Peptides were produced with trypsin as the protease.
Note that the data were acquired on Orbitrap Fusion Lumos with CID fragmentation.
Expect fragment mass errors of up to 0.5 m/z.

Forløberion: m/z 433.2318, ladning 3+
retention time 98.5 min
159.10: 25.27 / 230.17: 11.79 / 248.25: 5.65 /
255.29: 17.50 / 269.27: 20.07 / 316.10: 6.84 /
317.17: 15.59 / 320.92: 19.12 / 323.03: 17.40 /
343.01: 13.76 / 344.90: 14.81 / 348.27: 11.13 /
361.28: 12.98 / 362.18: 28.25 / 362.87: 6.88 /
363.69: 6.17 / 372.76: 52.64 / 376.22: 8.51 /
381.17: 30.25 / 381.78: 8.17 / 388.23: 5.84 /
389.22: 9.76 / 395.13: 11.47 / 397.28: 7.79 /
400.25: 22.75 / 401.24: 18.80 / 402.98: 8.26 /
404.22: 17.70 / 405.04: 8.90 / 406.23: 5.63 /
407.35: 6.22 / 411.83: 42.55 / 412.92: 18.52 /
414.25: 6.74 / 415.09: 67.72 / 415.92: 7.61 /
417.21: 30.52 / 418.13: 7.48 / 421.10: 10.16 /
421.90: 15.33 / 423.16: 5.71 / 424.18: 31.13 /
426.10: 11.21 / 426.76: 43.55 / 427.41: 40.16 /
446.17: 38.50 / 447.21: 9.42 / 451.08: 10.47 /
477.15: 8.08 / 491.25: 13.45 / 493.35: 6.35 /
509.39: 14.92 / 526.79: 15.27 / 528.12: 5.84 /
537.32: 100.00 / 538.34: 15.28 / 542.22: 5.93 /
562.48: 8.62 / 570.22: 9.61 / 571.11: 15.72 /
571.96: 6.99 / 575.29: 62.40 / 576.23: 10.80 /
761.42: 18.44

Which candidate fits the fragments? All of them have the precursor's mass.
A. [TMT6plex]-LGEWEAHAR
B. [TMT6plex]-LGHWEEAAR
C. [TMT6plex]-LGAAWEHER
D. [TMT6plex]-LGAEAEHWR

Answer B: [TMT6plex]-LGHWEEAAR. b and y ions matched: 4 for A, 15 for B, 6 for C and 5 for D.

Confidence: very strong, 99%
Labelled peaks:
| m/z | ion |
|---|---|
| 159.10 | imm. W |
| 269.27 | b3++ |
| 317.17 | y3 |
| 362.18 | b4++ |
| 381.17 | y6++ |
| 400.25 | b2 |
| 426.76 | b5++ |
| 427.41 | p-H2O+++ |
| 446.17 | y4 |
| 447.21 | y4 iso1 |
| 491.25 | b6++ |
| 509.39 | a3 |
| 526.79 | b7++ |
| 537.32 | b3 |
| 538.34 | b3 iso1 |
| 562.48 | b8++ |
| 575.29 | y5 |
| 576.23 | y5 iso1 |
| 761.42 | y6 |